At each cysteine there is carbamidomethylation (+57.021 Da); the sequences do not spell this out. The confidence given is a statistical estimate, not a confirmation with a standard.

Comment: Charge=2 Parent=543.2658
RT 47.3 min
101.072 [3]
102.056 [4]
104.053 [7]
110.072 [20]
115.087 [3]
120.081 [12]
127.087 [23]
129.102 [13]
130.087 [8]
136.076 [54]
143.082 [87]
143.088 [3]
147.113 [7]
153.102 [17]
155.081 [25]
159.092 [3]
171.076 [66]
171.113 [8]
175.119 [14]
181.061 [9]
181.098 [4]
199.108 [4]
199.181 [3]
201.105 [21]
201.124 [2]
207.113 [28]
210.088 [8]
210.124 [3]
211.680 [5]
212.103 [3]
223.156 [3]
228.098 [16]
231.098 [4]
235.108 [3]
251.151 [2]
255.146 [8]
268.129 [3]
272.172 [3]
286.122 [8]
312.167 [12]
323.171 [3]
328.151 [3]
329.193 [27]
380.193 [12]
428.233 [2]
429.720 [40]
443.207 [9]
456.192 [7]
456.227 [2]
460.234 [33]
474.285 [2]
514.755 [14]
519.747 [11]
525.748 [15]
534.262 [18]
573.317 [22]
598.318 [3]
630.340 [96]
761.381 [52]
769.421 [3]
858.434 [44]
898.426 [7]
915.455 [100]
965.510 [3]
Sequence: GP(ox)GPMGLMGPR
Reliability: high
Elemental formula: C45H76N14O13S2; Calculated monoisotopic mass: 1084.5158 Da; Error: +1.2 ppm; Matched intensity: 72%; Residues whose order the peaks leave open: none
Fragment annotation: 175.119 [y1] | 272.172 [y2] | 329.193 [y3] | 460.234 [y4] | 573.317 [y5] | 630.340 [y6] | 761.381 [y7] | 858.434 [y8] | 429.720 [y8++] | 915.455 [y9] | 514.755 [y10++] | 171.076 [b2] | 228.098 [b3] | 456.192 [b5] | 255.146 [y2-NH3] | 312.167 [y3-NH3] | 443.207 [y4-NH3] | 898.426 [y9-NH3] | 210.088 [b3-H2O] | 143.082 [a2] | 534.262 [parent-H2O++] | 127.087 [int(GP-CO)] | 155.081 [int(GP)] | 171.113 [int(GL)] | 268.129 [int(P(ox)GP)] | 286.122 [int(GPM)] | 104.053 [Imm-M]

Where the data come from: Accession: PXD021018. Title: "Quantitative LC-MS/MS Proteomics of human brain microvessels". The sample is from Homo sapiens. Sample details: material: brain microvessels; extract: tryptic peptides (FASP). Cleavage enzyme: trypsin. Acquired on Q Exactive HF with HCD.